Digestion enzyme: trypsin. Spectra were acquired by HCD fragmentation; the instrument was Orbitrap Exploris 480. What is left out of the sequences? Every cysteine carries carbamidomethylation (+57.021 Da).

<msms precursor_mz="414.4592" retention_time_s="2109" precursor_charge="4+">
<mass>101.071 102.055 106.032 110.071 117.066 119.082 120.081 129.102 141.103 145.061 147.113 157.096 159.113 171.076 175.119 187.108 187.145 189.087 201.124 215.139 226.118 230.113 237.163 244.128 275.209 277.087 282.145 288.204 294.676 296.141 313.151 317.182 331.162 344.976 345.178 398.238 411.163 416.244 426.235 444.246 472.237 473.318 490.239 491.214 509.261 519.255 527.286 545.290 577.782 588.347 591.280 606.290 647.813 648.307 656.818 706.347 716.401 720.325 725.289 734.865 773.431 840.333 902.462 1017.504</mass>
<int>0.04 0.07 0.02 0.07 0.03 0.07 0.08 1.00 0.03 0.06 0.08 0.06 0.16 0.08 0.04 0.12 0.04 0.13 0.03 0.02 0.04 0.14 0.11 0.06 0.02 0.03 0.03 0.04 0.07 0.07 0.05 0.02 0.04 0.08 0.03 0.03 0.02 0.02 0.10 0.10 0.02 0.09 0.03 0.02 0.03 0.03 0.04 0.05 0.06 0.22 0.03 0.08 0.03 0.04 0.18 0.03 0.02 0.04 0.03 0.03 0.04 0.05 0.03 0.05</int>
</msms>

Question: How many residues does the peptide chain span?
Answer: Residue count: 16.

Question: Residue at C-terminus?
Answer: R, that is, arginine.

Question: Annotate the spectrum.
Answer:
101.071 Q immonium
102.055 E immonium
110.071 H immonium
117.066 int SG-CO
129.102 int GV-CO
145.061 int SG
157.096 int GV
159.113 a2
175.119 y1
187.108 b2
201.124 int VT
226.118 b3-H2O
237.163 y4 2+
244.128 b3
288.204 y2
294.676 y5 2+
345.178 int SGVT
411.163 int TGHD
426.235 b5-H2O
444.246 b5
473.318 y4
490.239 y14 3+
509.261 y9 2+
519.255 y15 3+
577.782 y10 2+
588.347 y5
606.290 y11 2+
647.813 y12-H2O 2+
648.307 y12-NH3 2+
656.818 y12 2+
706.347 y13 2+
716.401 y6
734.865 y14 2+
773.431 y7
902.462 y8
1017.504 y9

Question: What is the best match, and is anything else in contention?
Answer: VSGVTGHDEGQN[+0.9840]GKLR (prob. 99%)